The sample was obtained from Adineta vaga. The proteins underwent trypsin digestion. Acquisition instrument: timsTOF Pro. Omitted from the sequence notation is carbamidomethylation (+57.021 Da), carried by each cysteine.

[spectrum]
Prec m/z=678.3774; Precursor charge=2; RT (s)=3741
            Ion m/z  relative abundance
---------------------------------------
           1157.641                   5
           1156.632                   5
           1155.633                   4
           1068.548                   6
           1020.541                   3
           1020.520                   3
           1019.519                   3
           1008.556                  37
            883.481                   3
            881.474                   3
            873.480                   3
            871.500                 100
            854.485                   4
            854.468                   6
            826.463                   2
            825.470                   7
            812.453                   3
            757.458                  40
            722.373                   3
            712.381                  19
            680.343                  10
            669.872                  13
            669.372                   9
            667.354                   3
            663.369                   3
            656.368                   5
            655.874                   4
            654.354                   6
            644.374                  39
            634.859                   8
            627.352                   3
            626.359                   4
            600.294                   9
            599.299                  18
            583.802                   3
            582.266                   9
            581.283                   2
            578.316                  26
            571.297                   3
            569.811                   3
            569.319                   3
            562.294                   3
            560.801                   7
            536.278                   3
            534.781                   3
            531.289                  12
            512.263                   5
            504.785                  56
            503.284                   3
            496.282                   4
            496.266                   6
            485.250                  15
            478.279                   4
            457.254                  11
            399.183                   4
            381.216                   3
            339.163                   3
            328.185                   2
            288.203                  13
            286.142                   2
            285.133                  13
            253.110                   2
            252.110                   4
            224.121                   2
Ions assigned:
mz,ion
288.203,y2
531.289,y4
644.374,y5
757.458,y6
871.500,y7
1008.556,y8
504.785,y8²⁺
1155.633,y9
578.316,y9²⁺
634.859,y10²⁺
485.250,b4
599.299,b5
712.381,b6
825.470,b7
1068.548,b9
534.781,b9²⁺
626.359,y5-H2O
627.352,y5-NH3
854.468,y7-NH3
496.266,y8-NH3²⁺
569.319,y9-H2O²⁺
569.811,y9-NH3²⁺
581.283,b5-H2O
582.266,b5-NH3
457.254,a4
571.297,a5
669.372,precursor-H2O²⁺
669.872,precursor-NH3²⁺
252.110,int(HN)
285.133,int(FH)
478.279,int(HNII)
512.263,int(LFHN)
1156.632,y9 isotope
1157.641,y9 2nd isotope
Possible identities:
1) SLFHNIINELR, probability 50%
2) SIFHNIINELR, probability 50%
Neutral mass: 1354.740 Da